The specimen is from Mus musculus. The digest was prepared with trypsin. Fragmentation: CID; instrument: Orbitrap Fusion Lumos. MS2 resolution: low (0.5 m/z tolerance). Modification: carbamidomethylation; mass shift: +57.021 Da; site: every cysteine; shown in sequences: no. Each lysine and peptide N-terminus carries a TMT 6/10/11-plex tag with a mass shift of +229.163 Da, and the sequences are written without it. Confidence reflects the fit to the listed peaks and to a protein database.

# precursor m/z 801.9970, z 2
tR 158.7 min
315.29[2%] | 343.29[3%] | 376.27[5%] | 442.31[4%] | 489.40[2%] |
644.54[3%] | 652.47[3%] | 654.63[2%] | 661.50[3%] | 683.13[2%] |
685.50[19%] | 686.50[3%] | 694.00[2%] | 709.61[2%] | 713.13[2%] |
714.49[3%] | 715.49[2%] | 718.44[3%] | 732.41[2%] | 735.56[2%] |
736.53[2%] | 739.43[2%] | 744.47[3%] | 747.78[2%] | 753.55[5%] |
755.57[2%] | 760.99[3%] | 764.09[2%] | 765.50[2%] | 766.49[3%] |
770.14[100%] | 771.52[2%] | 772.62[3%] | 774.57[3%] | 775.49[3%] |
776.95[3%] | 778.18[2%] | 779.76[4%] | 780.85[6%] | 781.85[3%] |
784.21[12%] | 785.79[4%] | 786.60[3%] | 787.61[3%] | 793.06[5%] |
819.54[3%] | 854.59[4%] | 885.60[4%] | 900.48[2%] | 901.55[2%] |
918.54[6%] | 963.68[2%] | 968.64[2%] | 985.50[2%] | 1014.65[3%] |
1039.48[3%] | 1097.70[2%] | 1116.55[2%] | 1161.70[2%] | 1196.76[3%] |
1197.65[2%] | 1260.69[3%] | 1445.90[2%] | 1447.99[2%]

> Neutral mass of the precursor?
1601.979 Da, which is the difference m/z − 1.00728 multiplied by 2.

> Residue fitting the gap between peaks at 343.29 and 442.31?
That is a gap of 99.02, so it matches valine (V) (residue mass 99.07).

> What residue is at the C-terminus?
Lysine [K].

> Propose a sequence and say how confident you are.
IVM[+15.9949]ETVPVLK - confident, 99%

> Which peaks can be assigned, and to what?
315.29 is a1, 343.29 is b1, 376.27 is y1, 442.31 is b2, 489.40 is y2, 685.50 is y4, 686.50 is y4 iso1, 718.44 is b4, 793.06 is p-H2O++, 819.54 is b5, 885.60 is y6, 900.48 is b6-H2O, 918.54 is b6, 1014.65 is y7, 1161.70 is y8, 1260.69 is y9

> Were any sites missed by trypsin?
None present.

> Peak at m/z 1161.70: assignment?
You are looking at y8 at m/z 1161.70, which corresponds to the last 8 residues (METVPVLK), charge 1+.

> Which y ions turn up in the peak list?
y1, y2, y4, y6, y7, y8 and y9.